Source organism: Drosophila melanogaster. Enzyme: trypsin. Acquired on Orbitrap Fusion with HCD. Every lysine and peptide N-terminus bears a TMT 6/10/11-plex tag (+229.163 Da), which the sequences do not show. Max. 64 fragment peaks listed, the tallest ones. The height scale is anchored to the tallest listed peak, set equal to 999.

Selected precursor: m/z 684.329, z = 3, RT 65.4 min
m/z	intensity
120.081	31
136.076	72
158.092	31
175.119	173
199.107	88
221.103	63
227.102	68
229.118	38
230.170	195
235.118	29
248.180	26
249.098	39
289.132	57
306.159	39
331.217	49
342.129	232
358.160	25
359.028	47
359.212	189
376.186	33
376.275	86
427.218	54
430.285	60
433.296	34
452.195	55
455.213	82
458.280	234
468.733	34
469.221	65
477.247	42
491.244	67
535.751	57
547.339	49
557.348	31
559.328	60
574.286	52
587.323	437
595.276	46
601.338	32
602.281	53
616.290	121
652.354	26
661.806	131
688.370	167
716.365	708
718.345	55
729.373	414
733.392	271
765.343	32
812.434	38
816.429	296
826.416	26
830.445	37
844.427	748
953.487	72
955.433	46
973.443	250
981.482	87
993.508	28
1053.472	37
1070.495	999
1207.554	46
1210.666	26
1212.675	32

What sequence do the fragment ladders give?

The precursor, m/z 684.329 with charge state 3+, has neutral mass 2049.965 Da.

For the y series, read from the C-terminus and start from water plus a proton (19.018):
y1 175.119: +156.101 = R
y2 306.159: +131.040 = M
y3 469.221: +163.062 = Y
y4 616.290: +147.069 = F
y5 729.373: +113.083 = L/I
y7 973.443: +244.070 = possibly D + E, or M(+15.99) + P (order not shown)
y8 1070.495: +97.052 = P
y9 1207.554: +137.059 = H
Delta mass, final y ion to intact peptide (MH+): 843.42 = a gap (residues unknown)

Stepping through the b ions from the N-terminus, beginning from a proton (1.007):
b1 359.212: +358.205 = E with the terminal +229.16
b2 458.280: +99.068 = V
b3 587.323: +129.043 = E
b4 716.365: +129.042 = E
b5 844.427: +128.062 = Q
b6 981.482: +137.055 = H

These singly charged ions give only part of the sequence: EVEEQHP<244.070>LFYMR. L stands for leucine or isoleucine, which have the same mass.

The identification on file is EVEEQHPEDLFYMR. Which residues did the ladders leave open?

ED accounts for the 244.070 gap (calc. 244.070).
The peptide's calculated mass is 2049.967 Da.

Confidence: almost certain, 99%
Peaks accounted for: 120.081 (Imm-F); 136.076 (Imm-Y); 158.092 (y1-NH3); 175.119 (y1); 199.107 (PE-CO internal); 227.102 (PE internal); 229.118 (VE internal); 230.170 (whole tag); 235.118 (HP internal); 289.132 (y2-NH3); 306.159 (y2); 331.217 (a1); 342.129 (PED internal); 358.160 (VEE internal); 359.212 (b1); 376.186 (DLF internal); 430.285 (a2); 452.195 (y3-NH3); 455.213 (PEDL internal); 458.280 (b2); 469.221 (y3); 491.244 (b6++); 535.751 (y8++); 559.328 (a3); 587.323 (b3); 595.276 (y9-H2O++); 602.281 (PEDLF internal); 616.290 (y4); 661.806 (b9++); 688.370 (a4); 716.365 (b4); 718.345 (b10++); 729.373 (y5); 765.343 (PEDLFY internal); 816.429 (a5); 826.416 (b5-H2O); 844.427 (b5); 953.487 (a6); 955.433 (y7-H2O); 973.443 (y7); 981.482 (b6); 1053.472 (y8-NH3); 1070.495 (y8); 1207.554 (y9)